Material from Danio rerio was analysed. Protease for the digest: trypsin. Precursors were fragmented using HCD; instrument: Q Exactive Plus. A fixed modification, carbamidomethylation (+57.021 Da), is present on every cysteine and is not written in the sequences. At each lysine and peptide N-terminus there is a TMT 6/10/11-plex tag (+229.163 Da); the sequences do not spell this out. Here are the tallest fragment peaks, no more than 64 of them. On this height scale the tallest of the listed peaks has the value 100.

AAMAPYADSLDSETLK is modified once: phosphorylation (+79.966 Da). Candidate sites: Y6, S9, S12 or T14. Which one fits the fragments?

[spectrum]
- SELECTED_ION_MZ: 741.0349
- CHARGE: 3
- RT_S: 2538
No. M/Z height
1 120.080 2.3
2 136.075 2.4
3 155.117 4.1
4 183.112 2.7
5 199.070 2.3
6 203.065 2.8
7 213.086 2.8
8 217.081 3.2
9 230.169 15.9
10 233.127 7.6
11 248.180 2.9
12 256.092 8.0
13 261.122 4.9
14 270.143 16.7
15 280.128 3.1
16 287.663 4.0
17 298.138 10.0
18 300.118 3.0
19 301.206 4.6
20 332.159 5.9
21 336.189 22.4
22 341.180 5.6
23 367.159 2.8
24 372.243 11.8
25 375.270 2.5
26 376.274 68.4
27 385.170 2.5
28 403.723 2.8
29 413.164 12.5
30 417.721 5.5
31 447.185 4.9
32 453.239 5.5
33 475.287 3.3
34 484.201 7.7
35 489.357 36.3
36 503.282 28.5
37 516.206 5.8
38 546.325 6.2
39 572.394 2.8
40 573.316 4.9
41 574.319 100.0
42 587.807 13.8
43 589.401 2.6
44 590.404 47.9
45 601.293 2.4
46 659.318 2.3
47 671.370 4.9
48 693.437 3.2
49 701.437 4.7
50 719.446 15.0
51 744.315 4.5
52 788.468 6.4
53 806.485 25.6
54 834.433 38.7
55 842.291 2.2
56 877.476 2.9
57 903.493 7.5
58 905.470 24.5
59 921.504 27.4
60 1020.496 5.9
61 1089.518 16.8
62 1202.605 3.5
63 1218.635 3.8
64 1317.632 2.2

The site turns out to be S9: AAMAPYADS[Phospho]LDSETLK. Looking at b6 at 834.433, b7 at 905.470 and b8 at 1020.496, the match is with S9, not with Y6. Ion evidence (y5 at 806.485 and y6 at 921.504) fits S9, not S12. The site that agrees with y3 at 590.404, y5 at 806.485 and y6 at 921.504 is S9 and not T14.

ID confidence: near certain, 99%
Ion assignments:
immonium Y 136.075
int(SE-H2O) 199.070
int(DS) 203.065
int(SE) 217.081
cleaved tag 230.169
int(PY-CO) 233.127
int(PY) 261.122
b1 301.206
int(APY) 332.159
b2 372.243
y1 376.274
int(PYAD) 447.185
a3 475.287
y2 489.357
b3 503.282
a4 546.325
y3-H2O 572.394
b4 574.319
y3 590.404
y8²⁺ 601.293
b5 671.370
y4-H2O 701.437
y4 719.446
y5-H2O 788.468
y5 806.485
b6 834.433
a7 877.476
y6-H2O 903.493
b7 905.470
y6 921.504
b8 1020.496
b9-H3PO4 1089.518
b10-H3PO4 1202.605
y9-H3PO4 1218.635
b11-H3PO4 1317.632